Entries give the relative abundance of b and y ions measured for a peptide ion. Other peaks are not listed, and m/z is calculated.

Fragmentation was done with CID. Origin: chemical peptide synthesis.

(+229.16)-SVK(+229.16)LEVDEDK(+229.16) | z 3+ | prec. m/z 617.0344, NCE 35
188.642[10] = y1^2+; 317.202[50] = b1; 376.276[490] = y1; 387.268[150] = b3^2+;
416.271[40] = b2; 443.810[160] = b4^2+; 491.303[110] = y2; 508.331[999] = b5^2+;
557.865[190] = b6^2+; 620.345[70] = y3; 679.900[160] = b8^2+; 717.416[100] = y8^2+;
735.372[200] = y4; 737.414[779] = b9^2+; 766.950[100] = y9^2+; 773.529[20] = b3;
834.441[230] = y5; 886.613[10] = b4; 963.483[60] = y6; 1015.655[20] = b5;
1076.567[60] = y7; 1114.724[10] = b6; 1229.751[20] = b7

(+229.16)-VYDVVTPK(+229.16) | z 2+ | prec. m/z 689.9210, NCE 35
329.239[190] = b1; 376.276[180] = y1; 473.328[829] = y2; 492.302[110] = b2;
574.376[250] = y3; 607.329[999] = b3; 673.445[200] = y4; 706.397[270] = b4;
772.513[509] = y5; 805.466[320] = b5; 887.540[120] = y6; 906.513[280] = b6;
1050.603[230] = y7

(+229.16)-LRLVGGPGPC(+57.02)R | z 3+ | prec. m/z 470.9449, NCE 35
175.119[170] = y1; 216.605[20] = y3^2+; 245.116[10] = y4^2+; 250.181[230] = b2^2+;
293.642[420] = y5^2+; 306.723[40] = b3^2+; 322.153[80] = y6^2+; 335.150[30] = y2;
343.254[50] = b1; 350.663[10] = y7^2+; 356.258[60] = b4^2+; 384.768[110] = b5^2+;
400.198[20] = y8^2+; 413.279[310] = b6^2+; 432.202[220] = y3; 456.740[160] = y9^2+;
489.224[260] = y4; 490.316[999] = b8^2+; 499.355[20] = b2; 534.790[20] = y10^2+;
538.843[130] = b9^2+; 586.277[310] = y5; 612.439[20] = b3; 618.858[500] = b10^2+;
643.298[180] = y6; 700.320[370] = y7; 711.508[20] = b4; 799.388[60] = y8;
825.551[40] = b6; 912.472[60] = y9; 979.625[20] = b8

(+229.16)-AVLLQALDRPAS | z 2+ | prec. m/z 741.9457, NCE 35
274.140[31] = y3; 301.207[135] = b1; 329.680[10] = y6^2+; 400.276[219] = b2;
430.241[291] = y4; 485.769[31] = y9^2+; 513.360[250] = b3; 542.311[10] = y10^2+;
545.268[42] = y5; 591.846[114] = y11^2+; 605.379[552] = b9^2+; 626.444[198] = b4;
653.906[42] = b10^2+; 658.352[73] = y6; 689.424[999] = b11^2+; 729.389[73] = y7;
754.502[146] = b5; 825.540[166] = b6; 857.448[94] = y8; 938.624[73] = b7;
970.532[187] = y9; 1053.651[333] = b8; 1083.616[198] = y10; 1182.684[125] = y11;
1209.752[10] = b9

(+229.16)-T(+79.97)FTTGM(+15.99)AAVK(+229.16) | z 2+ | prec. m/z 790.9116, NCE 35
376.276[859] = y1; 382.731[20] = y5^2+; 411.184[619] = b1; 461.765[120] = y7^2+;
475.344[370] = y2; 546.381[320] = y3; 558.253[80] = b2; 617.418[340] = y4;
659.300[90] = b3; 760.348[999] = b4; 764.454[180] = y5; 817.369[70] = b5;
821.475[460] = y6; 922.523[300] = y7; 964.405[120] = b6; 1023.571[360] = y8;
1035.442[180] = b7; 1106.479[370] = b8; 1170.639[779] = y9; 1205.547[400] = b9

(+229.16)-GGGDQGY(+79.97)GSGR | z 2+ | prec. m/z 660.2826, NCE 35
232.140[20] = y2; 287.192[20] = b1; 319.172[10] = y3; 344.213[30] = b2;
376.194[50] = y4; 401.235[30] = b3; 460.169[10] = y8^2+; 516.262[999] = b4;
517.190[170] = y10^2+; 619.224[40] = y5; 644.320[100] = b5; 676.245[40] = y6;
701.342[60] = b6; 804.304[30] = y7; 919.331[30] = y8; 944.371[80] = b7;
976.352[30] = y9; 1001.393[30] = b8; 1033.374[50] = y10; 1088.425[20] = b9;
1145.446[60] = b10

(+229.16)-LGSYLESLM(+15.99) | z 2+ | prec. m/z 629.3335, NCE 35
279.137[80] = y2; 343.254[80] = b1; 366.169[150] = y3; 487.308[20] = b3;
495.212[90] = y4; 608.296[70] = y5; 650.371[70] = b4; 763.455[170] = b5;
771.359[10] = y6; 892.498[390] = b6; 915.413[20] = y8; 979.530[200] = b7;
1092.614[999] = b8

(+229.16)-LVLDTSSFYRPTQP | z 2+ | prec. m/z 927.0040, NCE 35
343.254[250] = b1; 442.323[310] = b2; 555.407[150] = b3; 598.331[70] = y5;
670.434[849] = b4; 706.346[270] = y12^2+; 754.919[10] = b11^2+; 761.394[80] = y6;
771.481[80] = b5; 805.443[60] = b12^2+; 858.513[70] = b6; 869.472[999] = b13^2+;
908.462[70] = y7; 945.545[60] = b7; 995.495[100] = y8; 1082.526[140] = y9;
1092.614[70] = b8; 1183.574[889] = y10; 1255.677[100] = b9; 1298.601[250] = y11;
1411.685[360] = y12; 1510.754[250] = y13

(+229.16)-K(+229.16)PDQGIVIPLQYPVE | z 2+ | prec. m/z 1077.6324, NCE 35
344.182[30] = y3; 507.245[80] = y4; 587.428[100] = b1; 598.874[160] = b7^2+;
635.304[10] = y5; 655.416[340] = b8^2+; 703.942[30] = b9^2+; 760.484[70] = b10^2+;
799.508[170] = b3; 824.514[260] = b11^2+; 845.440[340] = y7; 906.045[579] = b12^2+;
927.566[20] = b4; 954.572[30] = b13^2+; 958.524[70] = y8; 984.588[20] = b5;
1004.106[160] = b14^2+; 1097.672[70] = b6; 1196.740[200] = b7; 1309.824[999] = b8;
1355.757[30] = y12; 1519.961[60] = b10; 1567.837[20] = y14; 1648.020[90] = b11;
1811.083[80] = b12

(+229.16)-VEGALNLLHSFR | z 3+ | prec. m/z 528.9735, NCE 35
175.119[30] = y1; 273.643[210] = y4^2+; 322.187[60] = y2; 329.239[10] = b1;
330.185[100] = y5^2+; 386.727[60] = y6^2+; 409.219[370] = y3; 443.748[80] = y7^2+;
458.281[30] = b2; 500.290[50] = y8^2+; 515.303[50] = b3; 546.278[999] = y4;
564.320[20] = y10^2+; 586.340[509] = b4; 588.851[180] = b9^2+; 628.841[10] = y11^2+;
632.367[70] = b10^2+; 659.362[500] = y5; 699.424[250] = b5; 705.901[20] = b11^2+;
772.446[120] = y6; 813.467[549] = b6; 886.489[70] = y7; 926.551[220] = b7;
1039.635[130] = b8

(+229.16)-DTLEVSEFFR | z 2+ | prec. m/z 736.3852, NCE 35
322.187[20] = y2; 343.169[420] = y5^2+; 345.197[549] = b1; 446.245[210] = b2;
457.224[30] = y7^2+; 469.256[609] = y3; 559.329[270] = b3; 564.290[10] = y9^2+;
598.298[90] = y4; 685.330[310] = y5; 688.371[999] = b4; 784.399[729] = y6;
787.440[480] = b5; 874.472[230] = b6; 913.441[330] = y7; 1003.515[879] = b7;
1026.526[270] = y8; 1127.573[609] = y9; 1150.583[390] = b8; 1297.651[320] = b9

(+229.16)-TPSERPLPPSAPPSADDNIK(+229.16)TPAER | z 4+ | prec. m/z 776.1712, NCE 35
287.153[30] = y5^2+; 304.162[10] = y2; 331.218[110] = b1; 386.566[30] = y8^3+;
400.727[110] = b5^2+; 465.782[30] = y6^2+; 472.251[60] = y4; 505.795[70] = b7^2+;
515.303[20] = b3; 522.324[60] = y7^2+; 554.322[30] = b8^2+; 573.299[70] = y5;
579.346[999] = y8^2+; 580.642[140] = y14^3+; 602.848[10] = b9^2+; 636.859[649] = y9^2+;
644.345[70] = b4; 646.364[70] = b10^2+; 665.683[30] = y17^3+; 681.883[210] = b11^2+;
694.373[50] = y10^2+; 698.034[250] = y18^3+; 729.891[50] = y11^2+; 730.409[60] = b12^2+;
735.729[30] = y19^3+; 768.080[70] = y20^3+; 800.446[20] = b5; 820.113[140] = y21^3+;
821.934[50] = y13^2+; 822.451[80] = b14^2+; 843.795[190] = b20^3+; 857.970[50] = b15^2+;
863.127[80] = y22^3+; 870.460[230] = y14^2+; 877.478[170] = b21^3+; 892.138[10] = y23^3+;
897.499[20] = b6; 905.978[60] = y15^2+; 909.829[20] = b22^3+; 915.483[310] = b16^2+;
924.489[450] = y24^3+; 930.557[50] = y6; 933.508[80] = b23^3+; 949.495[80] = y16^2+;
972.997[719] = b17^2+; 976.522[490] = b24^3+; 998.021[90] = y17^2+; 1010.583[60] = b7;
1030.018[70] = b18^2+; 1043.641[10] = y7; 1046.547[300] = y18^2+; 1086.560[40] = b19^2+;
1151.616[130] = y20^2+; 1157.684[30] = y8; 1272.711[20] = y9; 1291.721[10] = b10;
1362.758[70] = b11; 1364.240[40] = b22^2+; 1386.230[20] = y24^2+; 1387.738[20] = y10;
1739.913[10] = y14

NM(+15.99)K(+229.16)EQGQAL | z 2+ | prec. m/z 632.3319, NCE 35
203.139[10] = y2; 262.086[40] = b2; 331.198[30] = y3; 388.219[70] = y4;
438.726[80] = b5^2+; 467.237[60] = b6^2+; 501.793[30] = y7^2+; 516.278[140] = y5;
531.266[999] = b7^2+; 566.785[909] = b8^2+; 575.310[100] = y8^2+; 619.344[80] = b3;
645.320[30] = y6; 748.386[200] = b4; 876.445[270] = b5; 933.466[90] = b6;
1002.578[120] = y7; 1061.525[10] = b7

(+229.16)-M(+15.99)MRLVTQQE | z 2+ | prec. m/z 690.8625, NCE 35
276.119[120] = y2; 377.206[50] = b1; 389.219[20] = b4^2+; 404.178[50] = y3;
437.243[40] = y7^2+; 438.753[50] = b5^2+; 489.277[70] = b6^2+; 502.763[90] = y8^2+;
505.225[100] = y4; 508.246[170] = b2; 553.307[290] = b7^2+; 604.294[100] = y5;
617.336[999] = b8^2+; 664.347[130] = b3; 717.378[40] = y6; 777.431[70] = b4;
873.479[140] = y7; 876.500[180] = b5; 977.547[110] = b6; 1004.519[190] = y8;
1105.606[110] = b7; 1233.665[20] = b8